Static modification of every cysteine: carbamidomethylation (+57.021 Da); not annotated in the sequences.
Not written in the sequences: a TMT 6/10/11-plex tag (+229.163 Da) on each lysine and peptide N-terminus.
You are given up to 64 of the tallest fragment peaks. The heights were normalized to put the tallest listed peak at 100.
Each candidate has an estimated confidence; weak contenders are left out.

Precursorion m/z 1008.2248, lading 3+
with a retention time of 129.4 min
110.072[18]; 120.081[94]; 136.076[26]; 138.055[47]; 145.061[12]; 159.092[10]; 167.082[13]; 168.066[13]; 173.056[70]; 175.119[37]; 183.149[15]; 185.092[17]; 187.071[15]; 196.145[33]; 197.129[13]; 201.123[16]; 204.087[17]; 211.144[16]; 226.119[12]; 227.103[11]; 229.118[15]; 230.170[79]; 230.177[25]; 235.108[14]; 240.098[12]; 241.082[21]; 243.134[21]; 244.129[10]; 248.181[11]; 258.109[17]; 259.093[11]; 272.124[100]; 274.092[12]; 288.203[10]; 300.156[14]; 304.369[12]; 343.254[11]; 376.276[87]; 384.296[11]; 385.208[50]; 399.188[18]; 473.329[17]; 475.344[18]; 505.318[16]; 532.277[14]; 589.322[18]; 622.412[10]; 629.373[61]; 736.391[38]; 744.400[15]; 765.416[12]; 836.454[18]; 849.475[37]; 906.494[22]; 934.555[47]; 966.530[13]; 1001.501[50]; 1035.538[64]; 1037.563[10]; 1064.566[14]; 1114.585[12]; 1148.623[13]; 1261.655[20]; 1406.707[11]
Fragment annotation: 120.08 imm(F); 230.17 whole tag; 300.16 int LGE; 376.28 y1; 475.34 y2; 589.32 b3; 622.41 y3; 629.37 y9-H2O++; 736.39 b4; 849.48 b5; 906.49 b6; 934.56 y6; 1035.54 b7; 1148.62 b8; 1406.71 b10
Assignment: EVMFLGELEEILDVIEPSQFVK
P(correct): 99%
Modifications: only the fixed ones
Chemical formula: C134[13C]8H226N26[15N]2O41S
Explained intensity: 38%
Backbone bonds with an ion: 11 of 21
Protein match: Serine/threonine-protein phosphatase 2A 56 kDa regulatory subunit epsilon isoform (PPP2R5E, Q16537)
Organism: Homo sapiens
Order taken from the database: E1-M3, I11-E16, P17-Q19

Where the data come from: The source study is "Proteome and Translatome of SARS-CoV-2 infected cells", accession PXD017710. Biological source: Homo sapiens. Sample details: run type: fraction series; material: cells; fraction: 5. Proteolytic enzyme: trypsin. Run on Q Exactive HF, fragmented with HCD.